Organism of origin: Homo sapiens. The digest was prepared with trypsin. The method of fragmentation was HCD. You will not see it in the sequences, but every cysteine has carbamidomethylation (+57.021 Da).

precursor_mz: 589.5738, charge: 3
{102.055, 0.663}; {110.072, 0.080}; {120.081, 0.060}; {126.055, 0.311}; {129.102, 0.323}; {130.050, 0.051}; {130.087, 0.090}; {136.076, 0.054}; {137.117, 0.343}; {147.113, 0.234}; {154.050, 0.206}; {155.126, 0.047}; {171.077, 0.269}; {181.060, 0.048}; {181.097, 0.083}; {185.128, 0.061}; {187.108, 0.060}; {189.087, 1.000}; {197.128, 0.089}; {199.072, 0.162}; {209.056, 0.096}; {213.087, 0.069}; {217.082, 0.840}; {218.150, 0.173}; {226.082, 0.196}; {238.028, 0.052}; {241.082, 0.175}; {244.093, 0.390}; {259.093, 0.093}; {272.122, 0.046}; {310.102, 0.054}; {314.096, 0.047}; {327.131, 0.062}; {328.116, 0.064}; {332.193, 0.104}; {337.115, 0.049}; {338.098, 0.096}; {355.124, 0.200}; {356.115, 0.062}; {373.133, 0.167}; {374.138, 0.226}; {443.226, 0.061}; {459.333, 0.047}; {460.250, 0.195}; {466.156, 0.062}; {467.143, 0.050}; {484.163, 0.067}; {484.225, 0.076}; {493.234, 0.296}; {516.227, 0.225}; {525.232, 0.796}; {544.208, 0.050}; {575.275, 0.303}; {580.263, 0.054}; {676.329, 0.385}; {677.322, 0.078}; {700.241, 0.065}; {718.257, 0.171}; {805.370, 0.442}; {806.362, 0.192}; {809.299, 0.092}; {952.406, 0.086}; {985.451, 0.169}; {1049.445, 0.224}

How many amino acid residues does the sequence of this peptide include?
Length: 15 residues.

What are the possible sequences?
#1 SEENEEPM(+15.99)ETDQNAK | 99%

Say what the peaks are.
102.055 imm. E, 129.102 y1-H2O, 130.087 y1-NH3, 147.113 y1, 189.087 a2, 199.072 b2-H2O, 217.082 b2, 218.150 y2, 226.082 int EN-H2O, 241.082 int EE-H2O, 244.093 int EN, 259.093 int EE, 328.116 b3-H2O, 332.193 y3, 355.124 int EEN-H2O, 373.133 int EEN, 374.138 int EPM(+15.99), 443.226 y4-NH3, 460.250 y4, 493.234 y9-CH4SO 2+, 516.227 y9-H2O 2+, 525.232 y9 2+, 575.275 y5, 676.329 y6, 700.241 b6-H2O, 718.257 b6, 805.370 y7, 952.406 y8

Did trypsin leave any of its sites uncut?
None were missed.

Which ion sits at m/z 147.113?
The signal at m/z 147.113 is annotated y1: the last residue (K), charge 1+.

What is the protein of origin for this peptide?
Heat shock 70 kDa protein 4 (HSPA4, P34932), residues 503 to 517.